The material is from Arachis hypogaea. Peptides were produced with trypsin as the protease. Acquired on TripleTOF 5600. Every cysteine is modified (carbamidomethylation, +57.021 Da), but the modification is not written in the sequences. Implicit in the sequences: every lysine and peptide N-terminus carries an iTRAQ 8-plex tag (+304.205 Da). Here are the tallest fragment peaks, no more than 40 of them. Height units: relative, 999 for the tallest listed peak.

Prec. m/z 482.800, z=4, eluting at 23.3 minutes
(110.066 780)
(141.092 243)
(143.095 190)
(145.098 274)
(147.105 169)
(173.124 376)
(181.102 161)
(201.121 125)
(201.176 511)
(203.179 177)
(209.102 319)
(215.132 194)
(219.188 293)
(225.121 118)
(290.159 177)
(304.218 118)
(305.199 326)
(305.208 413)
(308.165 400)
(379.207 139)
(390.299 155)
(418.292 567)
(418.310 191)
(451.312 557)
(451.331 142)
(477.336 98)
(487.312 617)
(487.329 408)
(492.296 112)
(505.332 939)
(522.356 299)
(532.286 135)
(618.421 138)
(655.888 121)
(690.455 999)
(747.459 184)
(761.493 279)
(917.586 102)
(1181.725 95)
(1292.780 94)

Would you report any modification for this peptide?
No, there is none to report.

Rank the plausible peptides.
LSIEIGIHAPAAK
Confidence in the match: 99%
Also possible: none

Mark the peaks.
209.102 → internal-HA
379.207 → internal-GIHA
390.299 → a1
418.292 → b1
451.312 → y1
477.336 → a2
487.312 → b2-H2O
505.332 → b2
522.356 → y2
618.421 → b3
655.888 → y10(2+)
690.455 → y4
747.459 → b4
761.493 → y5
1181.725 → y9
1292.780 → y10-H2O

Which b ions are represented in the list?
b1, b2, b3 and b4.

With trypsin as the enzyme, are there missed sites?
No, none.

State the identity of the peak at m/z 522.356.
The signal at m/z 522.356 corresponds to y2, namely the last 2 residues (AK), charge 1+.

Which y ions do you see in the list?
y1, y2, y4, y5, y9 and y10.